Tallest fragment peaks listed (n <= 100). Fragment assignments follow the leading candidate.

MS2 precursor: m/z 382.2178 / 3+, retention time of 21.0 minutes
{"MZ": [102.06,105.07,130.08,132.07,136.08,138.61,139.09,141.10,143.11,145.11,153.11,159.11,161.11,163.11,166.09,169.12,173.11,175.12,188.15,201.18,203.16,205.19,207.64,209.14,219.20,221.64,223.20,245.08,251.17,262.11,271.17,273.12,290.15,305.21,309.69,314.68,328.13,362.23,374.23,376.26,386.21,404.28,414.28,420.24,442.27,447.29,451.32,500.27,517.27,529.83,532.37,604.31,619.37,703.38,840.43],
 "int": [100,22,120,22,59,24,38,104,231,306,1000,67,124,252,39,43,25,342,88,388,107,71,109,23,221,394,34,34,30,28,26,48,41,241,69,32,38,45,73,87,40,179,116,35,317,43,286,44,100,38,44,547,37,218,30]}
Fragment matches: y1 (175.12) | b1++ (221.64) | b2++ (271.17) | y2-NH3 (273.12) | y2 (290.15) | cleaved tag (305.21) | y3-NH3 (386.21) | a1 (414.28) | b1 (442.27) | y4 (517.27) | y5 (604.31) | y6 (703.38)
Ranking:
1. (itraq8)-HVSNLDR: fairly confident
Mods: an iTRAQ 8-plex tag on the N-terminus; Precursor mass error: +1.1 ppm; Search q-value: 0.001; Residues the ladder does not order: N4-L5

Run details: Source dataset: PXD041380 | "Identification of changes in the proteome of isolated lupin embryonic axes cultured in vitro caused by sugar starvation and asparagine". The study's record names Lupinus albus and Lupinus mutabilis. The study asks how sugar starvation and asparagine feeding change the proteome of lupin embryonic axes, with a focus on lipid breakdown, peroxisomes and autophagy. Embryonic axes of white lupin and Andean lupin were isolated from imbibed seeds and cultured for 96 h in the dark on Heller medium with or without 60 mM sucrose, each with or without 35 mM asparagine. Proteins were compared by multiplexed iTRAQ labelling in three independent experiments. Recorded for this sample: material: embryonic axes; time: 96 h in vitro culture; medium: Heller medium. Digestion of the proteins employed trypsin. Acquisition was done on Q Exactive.